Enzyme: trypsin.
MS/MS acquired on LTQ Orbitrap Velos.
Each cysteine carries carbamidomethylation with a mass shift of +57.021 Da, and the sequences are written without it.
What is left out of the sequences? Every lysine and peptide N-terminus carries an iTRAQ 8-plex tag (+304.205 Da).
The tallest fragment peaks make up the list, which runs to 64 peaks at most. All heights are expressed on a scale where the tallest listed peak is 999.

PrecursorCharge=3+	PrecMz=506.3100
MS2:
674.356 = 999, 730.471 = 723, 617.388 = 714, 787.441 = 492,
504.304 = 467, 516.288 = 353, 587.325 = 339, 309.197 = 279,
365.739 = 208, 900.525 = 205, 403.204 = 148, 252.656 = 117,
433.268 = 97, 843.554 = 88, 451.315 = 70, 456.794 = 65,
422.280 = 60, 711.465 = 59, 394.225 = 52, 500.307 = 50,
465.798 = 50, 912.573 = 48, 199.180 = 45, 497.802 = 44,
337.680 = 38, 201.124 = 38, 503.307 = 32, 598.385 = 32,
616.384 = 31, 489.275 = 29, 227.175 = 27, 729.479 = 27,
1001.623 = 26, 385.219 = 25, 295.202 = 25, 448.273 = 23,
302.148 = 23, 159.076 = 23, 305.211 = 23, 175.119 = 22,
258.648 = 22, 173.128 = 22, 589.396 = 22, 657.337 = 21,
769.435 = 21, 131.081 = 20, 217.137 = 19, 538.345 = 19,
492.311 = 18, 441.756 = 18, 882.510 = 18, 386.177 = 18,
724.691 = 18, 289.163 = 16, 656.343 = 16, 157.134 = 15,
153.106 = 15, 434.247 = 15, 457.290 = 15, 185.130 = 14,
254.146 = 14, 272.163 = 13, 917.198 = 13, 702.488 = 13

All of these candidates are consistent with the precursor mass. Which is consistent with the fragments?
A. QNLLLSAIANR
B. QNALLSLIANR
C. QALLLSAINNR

Candidate C. Per candidate, the matched b and y ions number 3 for A, 3 for B and 17 for C.

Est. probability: 99%
Peak assignments:
- 674.356: y6
- 730.471: b4
- 617.388: b3
- 787.441: y7
- 504.304: b2
- 516.288: y4
- 587.325: y5
- 900.525: y8
- 403.204: y3
- 433.268: b1
- 843.554: b5
- 394.225: y7++
- 500.307: precursor-H2O+++
- 912.573: b6-H2O
- 199.180: LL-CO internal
- 337.680: y6++
- 201.124: LS internal
- 227.175: LL internal
- 1001.623: b7
- 385.219: y7-H2O++
- 159.076: SA internal
- 305.211: whole tag
- 175.119: y1
- 258.648: y4++
- 173.128: LS-CO internal
- 589.396: a3
- 657.337: y6-NH3
- 769.435: y7-H2O
- 131.081: SA-CO internal
- 441.756: y8-H2O++
- 882.510: y8-H2O
- 386.177: y3-NH3
- 289.163: y2
- 656.343: y6-H2O
- 157.134: AL-CO internal
- 185.130: AL internal